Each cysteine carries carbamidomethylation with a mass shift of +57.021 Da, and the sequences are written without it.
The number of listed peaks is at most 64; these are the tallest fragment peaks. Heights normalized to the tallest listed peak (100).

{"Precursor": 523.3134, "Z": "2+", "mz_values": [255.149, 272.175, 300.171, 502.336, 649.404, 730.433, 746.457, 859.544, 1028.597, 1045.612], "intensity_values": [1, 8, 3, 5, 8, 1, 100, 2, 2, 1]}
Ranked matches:
- WIPFLK[+86.0368]R, 0.90
PTMs: hydroxyisobutyrylation on K6
Formula: C53H80N12O10
Mass error: +0.2 ppm
Share of listed intensity explained: 96%
Backbone bonds with an ion: 4 of 6
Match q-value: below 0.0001
Order not shown by the fragments: L5-R7
Fragment matches:
* 502.336 = y(3)+
* 649.404 = y(4)+
* 746.457 = y(5)+
* 859.544 = y(6)+
* 300.171 = b(2)+
* 272.175 = a(2)+

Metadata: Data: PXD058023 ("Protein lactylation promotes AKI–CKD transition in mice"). Material from Mus musculus was analysed. Digestion enzyme: trypsin. Instrument = timsTOF Pro. Charge deconvolution was applied to those fragments whose charge was readable.